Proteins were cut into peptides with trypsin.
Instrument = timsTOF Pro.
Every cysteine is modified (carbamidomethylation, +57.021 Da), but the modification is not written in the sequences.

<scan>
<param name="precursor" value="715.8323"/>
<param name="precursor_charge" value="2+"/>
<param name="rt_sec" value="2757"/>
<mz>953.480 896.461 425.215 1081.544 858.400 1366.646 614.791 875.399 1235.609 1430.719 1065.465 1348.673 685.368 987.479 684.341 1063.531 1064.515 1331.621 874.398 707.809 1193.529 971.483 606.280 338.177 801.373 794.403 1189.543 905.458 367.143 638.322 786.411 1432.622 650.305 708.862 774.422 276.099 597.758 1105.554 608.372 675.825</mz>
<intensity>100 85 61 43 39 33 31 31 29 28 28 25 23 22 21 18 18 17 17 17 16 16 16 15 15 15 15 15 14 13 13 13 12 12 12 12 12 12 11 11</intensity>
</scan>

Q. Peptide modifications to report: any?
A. Yes, report oxidation on M3.

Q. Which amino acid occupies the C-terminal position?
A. Arginine (R).

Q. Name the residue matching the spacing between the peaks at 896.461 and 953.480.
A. gap=57.019; residue=glycine (G); residue mass=57.021

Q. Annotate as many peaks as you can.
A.
- y2, 338.18
- y3, 425.22
- y5, 685.37
- y7, 896.46
- y8, 953.48
- y9, 1081.54
- y10²⁺, 614.79
- y11²⁺, 650.31
- y9-H2O, 1063.53
- y9-NH3, 1064.52
- y10-NH3²⁺, 606.28
- y11-CH4SO, 1235.61
- int M[Oxidation]Q, 276.10

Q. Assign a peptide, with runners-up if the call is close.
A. {"MAM[Oxidation]QGPNFISYR": 0.98}

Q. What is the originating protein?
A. Coagulation factor XIII, A1 polypeptide a, tandem duplicate 1 (A0A8C7VKK6, Oncorhynchus mykiss), residues 672 to 683 (shared; other genes: 10).

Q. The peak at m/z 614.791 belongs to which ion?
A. The signal at m/z 614.791 is annotated y10²⁺: the last 10 residues (MQGPNFISYR), charge 2+.

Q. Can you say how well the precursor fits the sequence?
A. From the calculated m/z, 715.8314, an error of +1.3 ppm follows.